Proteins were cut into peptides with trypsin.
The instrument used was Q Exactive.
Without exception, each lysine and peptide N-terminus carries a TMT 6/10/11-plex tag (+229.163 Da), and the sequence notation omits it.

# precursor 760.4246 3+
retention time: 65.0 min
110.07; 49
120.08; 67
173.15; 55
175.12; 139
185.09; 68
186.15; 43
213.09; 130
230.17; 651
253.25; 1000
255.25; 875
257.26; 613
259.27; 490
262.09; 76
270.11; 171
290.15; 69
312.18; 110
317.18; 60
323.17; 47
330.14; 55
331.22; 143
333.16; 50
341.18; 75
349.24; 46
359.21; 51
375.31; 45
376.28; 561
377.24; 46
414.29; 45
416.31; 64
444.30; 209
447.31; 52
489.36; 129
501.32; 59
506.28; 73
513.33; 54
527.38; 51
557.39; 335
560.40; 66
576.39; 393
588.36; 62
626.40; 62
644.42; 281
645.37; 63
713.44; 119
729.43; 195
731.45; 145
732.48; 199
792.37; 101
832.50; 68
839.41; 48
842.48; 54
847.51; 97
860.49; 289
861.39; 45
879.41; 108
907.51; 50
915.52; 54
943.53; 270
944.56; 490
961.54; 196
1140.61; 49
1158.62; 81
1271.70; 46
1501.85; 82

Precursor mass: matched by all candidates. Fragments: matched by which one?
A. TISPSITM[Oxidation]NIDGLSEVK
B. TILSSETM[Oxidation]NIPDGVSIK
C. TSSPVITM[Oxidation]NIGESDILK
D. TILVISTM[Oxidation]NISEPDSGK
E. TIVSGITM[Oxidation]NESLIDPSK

Option B, TILSSETM[Oxidation]NIPDGVSIK. For the b and y ions, the match counts are 3 for A, 13 for B, 3 for C, 4 for D and 3 for E.

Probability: 0.99
Fragment annotation:
| m/z | ion |
|---|---|
| 230.17 | cleaved tag |
| 376.28 | y1 |
| 944.56 | y7 |
| 576.39 | y3 |
| 557.39 | b3 |
| 860.49 | b6 |
| 644.42 | b4 |
| 943.53 | b7-H2O |
| 444.30 | b2 |
| 732.48 | y5 |
| 961.54 | b7 |
| 270.11 | internal-PDG |
| 731.45 | b5 |
| 331.22 | b1 |
| 489.36 | y2 |
| 713.44 | b5-H2O |
| 847.51 | y6 |
| 1158.62 | b9-CH4SO |
| 832.50 | a6 |
| 416.31 | a2 |
| 626.40 | b4-H2O |
| 842.48 | b6-H2O |
| 1271.70 | b10-CH4SO |